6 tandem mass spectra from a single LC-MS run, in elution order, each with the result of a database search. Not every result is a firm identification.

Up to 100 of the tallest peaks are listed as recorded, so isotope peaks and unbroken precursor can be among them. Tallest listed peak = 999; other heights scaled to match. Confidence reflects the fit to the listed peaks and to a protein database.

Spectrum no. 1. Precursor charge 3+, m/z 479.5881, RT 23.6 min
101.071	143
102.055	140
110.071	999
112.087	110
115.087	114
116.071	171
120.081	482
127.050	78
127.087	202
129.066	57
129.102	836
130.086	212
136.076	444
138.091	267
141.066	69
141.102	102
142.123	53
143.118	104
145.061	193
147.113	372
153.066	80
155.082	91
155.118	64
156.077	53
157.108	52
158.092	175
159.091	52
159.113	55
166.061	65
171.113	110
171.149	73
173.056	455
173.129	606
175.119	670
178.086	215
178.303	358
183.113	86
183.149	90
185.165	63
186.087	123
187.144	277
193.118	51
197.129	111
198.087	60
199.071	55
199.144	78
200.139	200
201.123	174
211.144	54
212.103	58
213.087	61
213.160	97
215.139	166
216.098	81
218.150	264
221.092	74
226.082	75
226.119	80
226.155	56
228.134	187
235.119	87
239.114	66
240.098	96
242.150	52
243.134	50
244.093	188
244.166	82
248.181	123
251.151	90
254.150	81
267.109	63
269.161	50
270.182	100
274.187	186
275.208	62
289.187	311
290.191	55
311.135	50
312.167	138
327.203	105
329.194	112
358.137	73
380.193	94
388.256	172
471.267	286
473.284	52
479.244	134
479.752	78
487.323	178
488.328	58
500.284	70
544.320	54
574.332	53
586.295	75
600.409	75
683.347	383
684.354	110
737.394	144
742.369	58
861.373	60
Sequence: SLTLTTHPDAAPGR
Match confidence: 75%
Competing matches: another sequence or form 25%
Marked peaks: [(175.12, "y1"), (329.19, "y3"), (471.27, "y5"), (586.30, "y6"), (683.35, "y7"), (201.12, "b2"), (157.11, "y1-18"), (158.09, "y1-17"), (312.17, "y3-17"), (183.11, "b2-18"), (173.13, "a2"), (226.12, "int. APG"), (110.07, "imm. H"), (112.09, "imm. R-17"), (684.35, "y7+i")]

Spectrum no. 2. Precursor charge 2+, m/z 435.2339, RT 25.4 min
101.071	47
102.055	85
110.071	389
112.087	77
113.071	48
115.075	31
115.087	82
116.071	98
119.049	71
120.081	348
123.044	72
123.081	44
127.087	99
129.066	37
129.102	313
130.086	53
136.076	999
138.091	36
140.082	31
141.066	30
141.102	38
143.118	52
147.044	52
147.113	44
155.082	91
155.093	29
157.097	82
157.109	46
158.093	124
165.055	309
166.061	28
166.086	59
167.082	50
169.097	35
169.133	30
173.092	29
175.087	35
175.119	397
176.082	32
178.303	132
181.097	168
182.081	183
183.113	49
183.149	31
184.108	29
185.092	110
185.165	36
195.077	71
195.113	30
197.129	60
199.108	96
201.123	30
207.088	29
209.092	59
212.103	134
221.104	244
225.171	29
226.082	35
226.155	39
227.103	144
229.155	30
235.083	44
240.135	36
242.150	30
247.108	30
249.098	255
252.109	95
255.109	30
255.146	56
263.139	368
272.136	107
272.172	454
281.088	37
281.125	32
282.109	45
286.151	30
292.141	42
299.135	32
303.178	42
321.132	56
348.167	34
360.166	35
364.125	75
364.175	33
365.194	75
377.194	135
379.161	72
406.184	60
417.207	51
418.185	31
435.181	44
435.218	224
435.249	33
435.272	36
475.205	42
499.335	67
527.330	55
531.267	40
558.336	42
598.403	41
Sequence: no confident match

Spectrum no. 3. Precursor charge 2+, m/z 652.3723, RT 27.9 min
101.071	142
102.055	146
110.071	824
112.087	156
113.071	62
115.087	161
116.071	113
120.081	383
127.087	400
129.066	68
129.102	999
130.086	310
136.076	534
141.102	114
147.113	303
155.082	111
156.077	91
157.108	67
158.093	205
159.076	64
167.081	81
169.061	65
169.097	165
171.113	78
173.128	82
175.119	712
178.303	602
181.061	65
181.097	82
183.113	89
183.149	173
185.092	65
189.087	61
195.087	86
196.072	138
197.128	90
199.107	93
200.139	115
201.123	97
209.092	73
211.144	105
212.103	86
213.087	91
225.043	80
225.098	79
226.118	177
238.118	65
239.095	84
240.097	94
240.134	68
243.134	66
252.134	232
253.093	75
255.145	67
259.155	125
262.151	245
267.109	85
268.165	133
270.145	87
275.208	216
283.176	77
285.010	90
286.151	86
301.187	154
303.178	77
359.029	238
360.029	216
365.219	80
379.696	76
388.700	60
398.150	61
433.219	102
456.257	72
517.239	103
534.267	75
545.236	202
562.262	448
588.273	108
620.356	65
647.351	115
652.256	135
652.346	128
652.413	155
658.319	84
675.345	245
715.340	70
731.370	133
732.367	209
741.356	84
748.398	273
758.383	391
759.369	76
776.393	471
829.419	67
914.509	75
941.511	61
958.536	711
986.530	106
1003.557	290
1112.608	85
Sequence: not identified

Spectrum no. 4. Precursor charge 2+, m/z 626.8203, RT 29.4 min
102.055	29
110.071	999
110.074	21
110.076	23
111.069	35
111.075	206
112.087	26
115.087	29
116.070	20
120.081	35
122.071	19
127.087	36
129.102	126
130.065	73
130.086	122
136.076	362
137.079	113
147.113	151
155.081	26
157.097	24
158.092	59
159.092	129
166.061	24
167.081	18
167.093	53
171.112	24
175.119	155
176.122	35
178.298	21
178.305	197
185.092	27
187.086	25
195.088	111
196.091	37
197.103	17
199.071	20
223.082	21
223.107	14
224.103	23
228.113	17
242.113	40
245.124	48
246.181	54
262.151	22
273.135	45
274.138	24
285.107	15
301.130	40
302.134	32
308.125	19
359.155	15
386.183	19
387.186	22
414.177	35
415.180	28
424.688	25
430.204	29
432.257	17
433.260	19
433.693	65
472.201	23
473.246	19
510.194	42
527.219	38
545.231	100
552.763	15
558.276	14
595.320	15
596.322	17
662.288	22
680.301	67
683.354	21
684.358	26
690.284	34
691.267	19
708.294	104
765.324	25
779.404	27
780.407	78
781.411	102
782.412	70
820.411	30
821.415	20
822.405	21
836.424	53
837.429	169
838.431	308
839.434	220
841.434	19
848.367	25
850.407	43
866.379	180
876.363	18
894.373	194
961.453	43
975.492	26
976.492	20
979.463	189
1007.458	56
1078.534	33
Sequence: ESGRDYWLVK
Match confidence: 95%
Matched intensity: 31%
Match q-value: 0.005
Marked peaks: [(147.11, "y1"), (246.18, "y2"), (430.20, "b4"), (545.23, "b5"), (708.29, "b6"), (894.37, "b7"), (1007.46, "b8"), (129.10, "y1-18"), (130.09, "y1-17"), (199.07, "b2-18"), (527.22, "b5-18"), (690.28, "b6-18"), (691.27, "b6-17"), (876.36, "b7-18"), (102.06, "a1"), (680.30, "a6"), (866.38, "a7"), (979.46, "a8"), (112.09, "imm. R-17"), (136.08, "imm. Y"), (159.09, "imm. W")]

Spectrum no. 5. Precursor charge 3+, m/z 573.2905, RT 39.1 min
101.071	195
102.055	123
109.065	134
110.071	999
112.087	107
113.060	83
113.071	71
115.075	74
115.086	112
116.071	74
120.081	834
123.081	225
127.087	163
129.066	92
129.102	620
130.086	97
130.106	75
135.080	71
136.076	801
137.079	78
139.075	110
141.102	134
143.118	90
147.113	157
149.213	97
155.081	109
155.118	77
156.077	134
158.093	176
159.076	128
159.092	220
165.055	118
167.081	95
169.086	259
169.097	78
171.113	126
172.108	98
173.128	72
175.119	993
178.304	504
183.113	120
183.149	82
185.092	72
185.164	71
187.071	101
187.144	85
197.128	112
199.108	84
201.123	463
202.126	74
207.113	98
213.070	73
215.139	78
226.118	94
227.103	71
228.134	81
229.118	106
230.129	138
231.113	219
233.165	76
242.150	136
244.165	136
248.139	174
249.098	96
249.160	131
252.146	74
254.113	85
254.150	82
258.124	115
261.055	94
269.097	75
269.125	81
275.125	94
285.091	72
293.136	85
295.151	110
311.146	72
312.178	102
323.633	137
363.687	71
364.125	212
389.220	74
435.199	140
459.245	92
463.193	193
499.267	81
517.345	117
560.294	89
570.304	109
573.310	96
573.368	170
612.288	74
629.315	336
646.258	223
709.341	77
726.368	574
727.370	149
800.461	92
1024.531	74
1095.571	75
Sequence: unknown

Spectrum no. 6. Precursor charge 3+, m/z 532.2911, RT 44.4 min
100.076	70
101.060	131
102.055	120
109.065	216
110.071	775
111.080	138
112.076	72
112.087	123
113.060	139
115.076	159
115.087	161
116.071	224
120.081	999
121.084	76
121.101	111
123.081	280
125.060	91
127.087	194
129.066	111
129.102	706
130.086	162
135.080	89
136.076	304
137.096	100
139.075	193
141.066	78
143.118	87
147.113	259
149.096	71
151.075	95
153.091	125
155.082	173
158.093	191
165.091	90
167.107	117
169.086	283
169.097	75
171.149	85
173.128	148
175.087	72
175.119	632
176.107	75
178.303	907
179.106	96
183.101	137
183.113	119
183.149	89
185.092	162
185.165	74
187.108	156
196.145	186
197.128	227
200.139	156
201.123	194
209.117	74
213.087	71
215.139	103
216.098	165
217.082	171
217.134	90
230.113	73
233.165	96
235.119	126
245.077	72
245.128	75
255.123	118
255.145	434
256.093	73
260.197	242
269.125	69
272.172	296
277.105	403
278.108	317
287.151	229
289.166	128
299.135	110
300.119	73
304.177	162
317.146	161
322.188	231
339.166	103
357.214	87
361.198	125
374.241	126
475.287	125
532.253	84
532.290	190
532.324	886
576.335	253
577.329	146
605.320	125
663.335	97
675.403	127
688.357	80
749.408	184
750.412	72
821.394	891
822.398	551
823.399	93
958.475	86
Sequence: FRGPFTDVVTSQLK
Match confidence: 99%
Matched intensity: 30%
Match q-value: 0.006
Marked peaks: [(147.11, "y1"), (260.20, "y2"), (475.29, "y4"), (576.34, "y5"), (675.40, "y6"), (304.18, "b2"), (361.20, "b3"), (605.32, "b5"), (821.39, "b7"), (129.10, "y1-18"), (130.09, "y1-17"), (287.15, "b2-17"), (688.36, "b6-18"), (532.29, "precursor(3+)"), (299.14, "int. TSQ-18"), (317.15, "int. TSQ"), (112.09, "imm. R-17"), (120.08, "imm. F"), (121.08, "imm. F+i"), (822.40, "b7+i"), (823.40, "b7+2i")]

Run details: The biological material was derived from Scylla paramamosain. Digestion protease: trypsin. Fragmentation: HCD; instrument: Orbitrap Fusion Lumos.